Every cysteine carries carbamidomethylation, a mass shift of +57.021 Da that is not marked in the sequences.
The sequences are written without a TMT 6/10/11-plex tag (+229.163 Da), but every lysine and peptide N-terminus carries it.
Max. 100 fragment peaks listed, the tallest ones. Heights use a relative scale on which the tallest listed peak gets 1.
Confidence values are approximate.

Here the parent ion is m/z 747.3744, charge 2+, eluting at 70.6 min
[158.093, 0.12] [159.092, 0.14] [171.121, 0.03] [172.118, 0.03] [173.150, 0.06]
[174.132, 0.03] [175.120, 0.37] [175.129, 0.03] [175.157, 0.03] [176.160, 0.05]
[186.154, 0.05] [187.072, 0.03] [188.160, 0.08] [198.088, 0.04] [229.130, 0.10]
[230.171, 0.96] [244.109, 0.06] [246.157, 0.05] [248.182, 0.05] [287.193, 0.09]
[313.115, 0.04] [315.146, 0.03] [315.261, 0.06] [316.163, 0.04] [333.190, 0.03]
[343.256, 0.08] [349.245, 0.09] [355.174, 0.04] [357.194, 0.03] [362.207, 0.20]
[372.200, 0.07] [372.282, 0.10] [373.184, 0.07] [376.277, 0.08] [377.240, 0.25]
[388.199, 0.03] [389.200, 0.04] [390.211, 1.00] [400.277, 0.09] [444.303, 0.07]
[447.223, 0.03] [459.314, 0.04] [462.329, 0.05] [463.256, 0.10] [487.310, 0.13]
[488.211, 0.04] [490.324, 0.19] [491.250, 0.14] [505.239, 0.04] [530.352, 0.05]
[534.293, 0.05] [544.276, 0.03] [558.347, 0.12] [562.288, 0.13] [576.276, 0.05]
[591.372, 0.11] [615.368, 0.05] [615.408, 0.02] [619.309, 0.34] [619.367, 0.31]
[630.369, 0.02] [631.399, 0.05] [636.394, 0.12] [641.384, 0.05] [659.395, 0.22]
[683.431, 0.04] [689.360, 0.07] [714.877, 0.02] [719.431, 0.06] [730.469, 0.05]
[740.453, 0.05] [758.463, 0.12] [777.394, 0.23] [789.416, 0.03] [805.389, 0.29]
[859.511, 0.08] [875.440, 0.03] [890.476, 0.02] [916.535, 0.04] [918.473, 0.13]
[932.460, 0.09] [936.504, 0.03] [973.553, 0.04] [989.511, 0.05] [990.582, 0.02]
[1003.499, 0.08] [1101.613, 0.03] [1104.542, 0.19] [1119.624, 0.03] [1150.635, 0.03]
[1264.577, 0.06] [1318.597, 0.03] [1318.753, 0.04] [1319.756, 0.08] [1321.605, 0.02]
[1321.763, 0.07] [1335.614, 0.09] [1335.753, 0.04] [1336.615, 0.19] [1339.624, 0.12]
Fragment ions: [(158.093, "y1-NH3"), (159.092, "immonium W"), (175.120, "y1"), (187.072, "AD internal"), (229.130, "y2-NH3"), (230.171, "whole tag"), (244.109, "GW internal"), (246.157, "y2"), (315.146, "AGW internal"), (316.163, "y3-NH3"), (333.190, "y3"), (357.194, "GWL internal"), (362.207, "a1"), (372.200, "y4-H2O"), (373.184, "y4-NH3"), (390.211, "y4"), (463.256, "a2"), (488.211, "y5-NH3"), (491.250, "b2"), (505.239, "y5"), (534.293, "a3"), (544.276, "b3-H2O"), (562.288, "b3"), (576.276, "y6"), (619.309, "b4"), (689.360, "y7"), (777.394, "a5"), (805.389, "b5"), (875.440, "y8"), (890.476, "a6"), (918.473, "b6"), (932.460, "y9"), (989.511, "b7"), (1003.499, "y10"), (1104.542, "b8")]
Ranking:
1) CTAGWLADGSAR (confidence 99%)
Modified residues: only the fixed ones
Chemical formula: C60[13C]4H101N18[15N]O20S
Error: +3.1 ppm
Intensity explained: 54%
Bond coverage: 10 of 11
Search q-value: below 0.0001
Source protein: Hyaluronan and proteoglycan link protein 4 (Hapln4, Q80WM4)
Protein positions: 316-327
Species: Mus musculus
Precursor neutral mass: 1492.734 Da
Residues whose order the peaks leave open: C1-T2

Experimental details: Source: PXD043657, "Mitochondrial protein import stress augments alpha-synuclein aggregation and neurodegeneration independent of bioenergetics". The specimen is from Mus musculus. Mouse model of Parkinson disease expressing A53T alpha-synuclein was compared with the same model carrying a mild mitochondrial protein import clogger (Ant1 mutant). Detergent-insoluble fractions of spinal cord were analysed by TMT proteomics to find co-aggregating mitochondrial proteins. The sample: material: spinal cord, Triton X-100 insoluble fraction; extract: 0.5% Triton X-100 insoluble fraction. Digestion was done with trypsin. The instrument used was Orbitrap Fusion Lumos.